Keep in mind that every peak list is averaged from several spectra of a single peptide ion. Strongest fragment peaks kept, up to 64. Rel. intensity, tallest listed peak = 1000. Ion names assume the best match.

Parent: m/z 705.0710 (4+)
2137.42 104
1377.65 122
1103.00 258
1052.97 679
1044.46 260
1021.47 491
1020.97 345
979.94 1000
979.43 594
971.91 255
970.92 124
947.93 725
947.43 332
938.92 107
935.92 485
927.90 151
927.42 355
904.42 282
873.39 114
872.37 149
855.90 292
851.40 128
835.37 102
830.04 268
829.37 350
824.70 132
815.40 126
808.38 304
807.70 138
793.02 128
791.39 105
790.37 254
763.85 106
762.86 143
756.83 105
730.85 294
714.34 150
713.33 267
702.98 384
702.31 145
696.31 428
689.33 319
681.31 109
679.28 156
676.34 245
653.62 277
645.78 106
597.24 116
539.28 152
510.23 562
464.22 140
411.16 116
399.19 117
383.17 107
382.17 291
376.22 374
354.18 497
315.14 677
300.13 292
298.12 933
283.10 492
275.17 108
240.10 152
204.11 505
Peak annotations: 275.17: y2, 376.22: y3, 539.28: y4, 676.34: y5, 790.37: y6, 927.42: y7, 464.22: y7++, 1377.65: y11, 689.33: y11++, 762.86: y12++, 855.90: y14++, 935.92: y15++, 979.43: y16++, 1052.97: y17++, 702.31: y17+++, 315.14: b2, 713.33: b6, 947.43: b8, 730.85: y12-CH4SO++, 970.92: y16-NH3++, 1020.97: y17-CH4SO++, 1044.46: y17-NH3++, 298.12: b2-NH3, 597.24: b5-NH3, 696.31: b6-NH3, 300.13: internal QGN, 399.19: internal QGNV, 714.34: b6 iso1, 979.94: y16++ iso1, 1021.47: y17-CH4SO++ iso1
Candidates, best first: {"WQQGNVFSC[+57.0215]SVM[+15.9949]HEALHNHYTQK": "99%"}
Modifications: carbamidomethylation on C9 and oxidation on M12
Molecular formula: C122H177N37O37S2
Calculated monoisotopic mass: 2816.2548 Da
Matched intensity: 56%
Backbone bonds with an ion: 13 of 22
Residues the ladder does not order: W1-Q2, Q3-V6, S10-V11, H13-L16, Q22-K23

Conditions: Fragmentation was done with HCD.